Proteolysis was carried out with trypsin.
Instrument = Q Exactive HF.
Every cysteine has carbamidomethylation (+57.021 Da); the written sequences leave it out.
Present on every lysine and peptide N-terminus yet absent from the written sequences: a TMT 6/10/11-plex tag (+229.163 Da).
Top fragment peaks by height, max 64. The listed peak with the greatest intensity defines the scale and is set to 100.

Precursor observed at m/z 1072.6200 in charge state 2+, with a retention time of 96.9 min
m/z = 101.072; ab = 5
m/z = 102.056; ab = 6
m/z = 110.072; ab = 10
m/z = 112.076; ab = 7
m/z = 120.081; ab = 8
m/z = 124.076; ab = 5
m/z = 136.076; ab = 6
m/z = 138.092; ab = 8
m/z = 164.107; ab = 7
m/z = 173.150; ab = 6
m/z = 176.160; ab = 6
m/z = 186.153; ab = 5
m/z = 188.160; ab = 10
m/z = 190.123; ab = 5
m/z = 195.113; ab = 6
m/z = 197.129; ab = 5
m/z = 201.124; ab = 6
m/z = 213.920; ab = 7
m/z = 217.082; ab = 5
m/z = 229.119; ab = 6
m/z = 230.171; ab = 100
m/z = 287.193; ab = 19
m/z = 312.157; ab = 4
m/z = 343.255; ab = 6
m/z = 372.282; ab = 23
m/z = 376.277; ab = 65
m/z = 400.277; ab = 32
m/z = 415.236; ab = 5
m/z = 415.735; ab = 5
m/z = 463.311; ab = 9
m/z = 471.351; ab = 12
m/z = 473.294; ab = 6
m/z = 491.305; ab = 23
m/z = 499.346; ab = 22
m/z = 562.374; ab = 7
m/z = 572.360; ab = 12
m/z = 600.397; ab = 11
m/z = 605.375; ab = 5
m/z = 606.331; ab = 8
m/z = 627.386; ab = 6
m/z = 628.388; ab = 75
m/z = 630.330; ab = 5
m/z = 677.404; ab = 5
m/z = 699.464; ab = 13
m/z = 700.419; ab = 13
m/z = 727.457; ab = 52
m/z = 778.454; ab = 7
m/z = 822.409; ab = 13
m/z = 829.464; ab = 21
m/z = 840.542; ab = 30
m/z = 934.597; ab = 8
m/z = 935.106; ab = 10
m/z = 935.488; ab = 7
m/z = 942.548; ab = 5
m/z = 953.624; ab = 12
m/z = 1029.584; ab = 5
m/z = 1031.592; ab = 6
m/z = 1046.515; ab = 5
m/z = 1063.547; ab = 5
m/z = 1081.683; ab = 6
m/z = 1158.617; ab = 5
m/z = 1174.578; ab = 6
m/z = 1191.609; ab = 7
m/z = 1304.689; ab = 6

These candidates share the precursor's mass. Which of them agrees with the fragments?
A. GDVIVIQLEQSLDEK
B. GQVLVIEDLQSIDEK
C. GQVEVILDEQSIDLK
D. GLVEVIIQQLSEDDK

It is D, GLVEVIIQQLSEDDK. The b and y ion matches total 2 for A, 2 for B, 2 for C and 16 for D.

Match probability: 99%
Assigned peaks:
  101.07 imm. Q
  102.06 imm. E
  201.12 int. LS
  217.08 int. SE
  229.12 int. VE
  230.17 intact tag
  287.19 b1
  372.28 a2
  376.28 y1
  400.28 b2
  471.35 a3
  473.29 y2-H2O
  491.31 y2
  499.35 b3
  600.40 a4
  606.33 y3
  628.39 b4
  699.46 a5
  727.46 b5
  822.41 y5
  840.54 b6
  935.49 y6
  953.62 b7
  1046.52 y7-NH3
  1063.55 y7
  1081.68 b8
  1174.58 y8-NH3
  1191.61 y8
  1304.69 y9